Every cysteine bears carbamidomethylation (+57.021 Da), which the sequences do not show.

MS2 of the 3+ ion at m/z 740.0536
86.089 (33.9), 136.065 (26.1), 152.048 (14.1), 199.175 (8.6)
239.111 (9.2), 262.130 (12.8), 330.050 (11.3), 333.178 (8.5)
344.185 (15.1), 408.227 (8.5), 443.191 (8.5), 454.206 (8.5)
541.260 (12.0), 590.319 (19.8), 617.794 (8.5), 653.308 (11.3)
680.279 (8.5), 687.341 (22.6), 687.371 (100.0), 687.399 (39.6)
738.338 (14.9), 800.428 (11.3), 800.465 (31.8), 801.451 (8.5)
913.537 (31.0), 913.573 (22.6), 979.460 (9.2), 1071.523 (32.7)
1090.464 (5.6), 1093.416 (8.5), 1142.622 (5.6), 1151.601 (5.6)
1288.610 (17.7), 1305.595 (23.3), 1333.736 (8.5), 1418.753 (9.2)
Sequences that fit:
1. LLVDNNSEGEYAIIPASVADK - fairly confident
Modifications: none | Calculated mass: 2217.1165 Da | Precursor mass error: +10.1 ppm | Intensity explained: 39% | Bonds covered: 5 of 20 | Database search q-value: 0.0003 | Protein match: Uncharacterized protein YaiL (yaiL, P51024) | Species: Escherichia coli | Measured neutral mass: 2217.139 Da
Ion assignments: y3 at 333.178 | y7(2+) at 344.185 | internal VDNN at 443.191 | internal PASVAD at 541.260 | y6 at 590.319 | y7 at 687.371 | y8 at 800.465 | y9 at 913.537 | b12 at 1305.595

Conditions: Organism(s): Escherichia coli. Sample conditions: extract: phosphopeptide enrichment. The protease here was trypsin. Recorded on TripleTOF 5600.